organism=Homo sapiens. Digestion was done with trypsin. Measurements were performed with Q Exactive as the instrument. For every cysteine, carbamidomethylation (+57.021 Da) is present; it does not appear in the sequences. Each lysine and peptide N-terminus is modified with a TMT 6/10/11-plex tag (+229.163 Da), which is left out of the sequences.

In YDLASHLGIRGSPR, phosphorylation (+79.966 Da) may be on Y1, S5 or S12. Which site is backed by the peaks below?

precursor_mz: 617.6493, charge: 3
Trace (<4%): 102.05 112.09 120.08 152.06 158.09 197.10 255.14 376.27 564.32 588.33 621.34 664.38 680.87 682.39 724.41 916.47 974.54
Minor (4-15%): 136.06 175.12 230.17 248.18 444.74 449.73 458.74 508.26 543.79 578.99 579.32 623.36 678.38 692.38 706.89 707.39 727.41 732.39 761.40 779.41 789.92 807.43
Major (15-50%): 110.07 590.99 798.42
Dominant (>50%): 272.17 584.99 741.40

It sits on S12: YDLASHLGIRGS[Phospho]PR. The site that agrees with b6^2+ at 458.74, b10^2+ at 678.38 and b5 at 779.41 is S12 and not S5. The signal assigned to b2 at 508.26, b10^2+ at 678.38 and b5 at 779.41 is compatible with S12 and not with Y1.

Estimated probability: 90%
Peak annotations: 110.07 -> H immonium | 112.09 -> R-NH3 immonium | 158.09 -> y1-NH3 | 175.12 -> y1 | 230.17 -> intact tag | 255.14 -> y2-NH3 | 272.17 -> y2 | 449.73 -> b6-H2O^2+ | 458.74 -> b6^2+ | 508.26 -> b2 | 543.79 -> b8^2+ | 584.99 -> p-H3PO4^3+ | 621.34 -> b3 | 623.36 -> y12-H3PO4^2+ | 664.38 -> a4 | 678.38 -> b10^2+ | 680.87 -> y13-H3PO4^2+ | 692.38 -> b4 | 706.89 -> b11^2+ | 707.39 -> b11^2+ M+1 | 724.41 -> y7-H3PO4 | 741.40 -> b12-H3PO4^2+ | 761.40 -> b5-H2O | 779.41 -> b5 | 789.92 -> b13-H3PO4^2+ | 916.47 -> b6